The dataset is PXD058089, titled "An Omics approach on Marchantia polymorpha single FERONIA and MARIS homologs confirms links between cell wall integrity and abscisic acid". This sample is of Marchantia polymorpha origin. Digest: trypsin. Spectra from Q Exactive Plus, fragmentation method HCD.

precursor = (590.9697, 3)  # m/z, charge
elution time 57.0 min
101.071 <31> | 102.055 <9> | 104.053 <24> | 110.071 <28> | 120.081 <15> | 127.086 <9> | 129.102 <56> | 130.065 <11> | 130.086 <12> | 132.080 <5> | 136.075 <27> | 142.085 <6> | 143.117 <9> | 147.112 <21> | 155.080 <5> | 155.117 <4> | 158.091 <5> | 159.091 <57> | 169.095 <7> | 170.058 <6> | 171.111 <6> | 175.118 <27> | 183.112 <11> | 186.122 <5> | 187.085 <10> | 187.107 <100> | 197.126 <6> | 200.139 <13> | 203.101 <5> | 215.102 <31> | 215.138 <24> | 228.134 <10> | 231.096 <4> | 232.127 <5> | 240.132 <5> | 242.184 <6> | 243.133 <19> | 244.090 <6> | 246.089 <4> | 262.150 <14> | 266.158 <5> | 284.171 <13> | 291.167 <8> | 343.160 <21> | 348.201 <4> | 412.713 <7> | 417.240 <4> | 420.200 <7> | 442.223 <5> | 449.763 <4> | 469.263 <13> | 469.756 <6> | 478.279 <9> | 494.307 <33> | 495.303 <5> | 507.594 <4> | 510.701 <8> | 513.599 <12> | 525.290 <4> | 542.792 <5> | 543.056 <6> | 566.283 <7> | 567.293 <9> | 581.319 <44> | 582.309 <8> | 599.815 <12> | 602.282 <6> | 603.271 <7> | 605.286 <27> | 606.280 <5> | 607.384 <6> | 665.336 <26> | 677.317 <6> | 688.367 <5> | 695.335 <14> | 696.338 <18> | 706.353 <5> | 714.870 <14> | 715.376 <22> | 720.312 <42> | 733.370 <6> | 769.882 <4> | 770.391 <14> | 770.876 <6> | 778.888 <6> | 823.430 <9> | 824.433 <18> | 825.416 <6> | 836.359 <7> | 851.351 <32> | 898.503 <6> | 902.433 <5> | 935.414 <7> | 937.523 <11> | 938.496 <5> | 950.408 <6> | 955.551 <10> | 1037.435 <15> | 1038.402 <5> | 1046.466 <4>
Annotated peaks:
- y1, 147.112
- y2, 284.171
- y4, 494.307
- y5, 607.384
- y8²⁺, 449.763
- y9, 955.551
- y9²⁺, 478.279
- y10²⁺, 542.792
- y11²⁺, 599.815
- y12²⁺, 665.336
- y13²⁺, 714.870
- y14²⁺, 778.888
- b2, 215.102
- b3, 343.160
- b4, 442.223
- y1-H2O, 129.102
- y1-NH3, 130.086
- y2-H2O, 266.158
- y9-NH3²⁺, 469.756
- y13-NH3²⁺, 706.353
- y14-H2O²⁺, 769.882
- y14-NH3²⁺, 770.391
- a2, 187.107
- internal HIP, 348.201
- Q immonium, 101.071
- E immonium, 102.055
- M immonium, 104.053
- H immonium, 110.071
- y13²⁺ isotope, 715.376
Proposed peptide: DVQVMNEGPGHIPLHK [99%]
Mods: none
Monoisotopic mass: 1769.8883 Da
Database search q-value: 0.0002
Protein: ThiC-associated domain-containing protein (AXG93_1278s1140, A0A176WS42)
Position in protein: 417-432
Organism: Marchantia polymorpha